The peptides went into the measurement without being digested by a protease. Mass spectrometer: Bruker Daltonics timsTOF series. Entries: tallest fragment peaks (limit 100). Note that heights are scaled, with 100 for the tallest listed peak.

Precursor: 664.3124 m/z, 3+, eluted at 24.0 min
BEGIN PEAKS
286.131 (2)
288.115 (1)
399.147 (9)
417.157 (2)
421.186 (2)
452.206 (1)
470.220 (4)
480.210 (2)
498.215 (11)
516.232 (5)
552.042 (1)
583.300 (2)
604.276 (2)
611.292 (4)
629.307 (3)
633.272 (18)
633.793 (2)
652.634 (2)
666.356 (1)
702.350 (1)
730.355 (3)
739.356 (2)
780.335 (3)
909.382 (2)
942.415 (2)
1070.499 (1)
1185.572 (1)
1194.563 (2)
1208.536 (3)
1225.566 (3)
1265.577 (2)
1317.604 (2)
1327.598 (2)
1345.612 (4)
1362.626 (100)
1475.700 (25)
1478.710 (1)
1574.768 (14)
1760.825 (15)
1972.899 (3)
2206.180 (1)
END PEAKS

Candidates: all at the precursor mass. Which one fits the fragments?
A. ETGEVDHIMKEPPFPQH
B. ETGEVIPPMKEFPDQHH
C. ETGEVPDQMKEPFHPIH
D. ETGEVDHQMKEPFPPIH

Option: B; peptide: ETGEVIPPMKEFPDQHH. A count of matched b and y ions gives 6 for A, 13 for B, 6 for C and 6 for D.

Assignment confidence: very high
Matched peaks:
1362.626 y11
1475.700 y12
633.272 y5
1760.825 y15
1574.768 y13
498.215 b5-18
399.147 b4-18
516.232 b5
611.292 b6-18
1345.612 y11-17
629.307 b6
780.335 y6
730.355 internal PPMKEF
421.186 y3
1265.577 y10
909.382 y7
417.157 b4
1194.563 b11-17
288.115 b3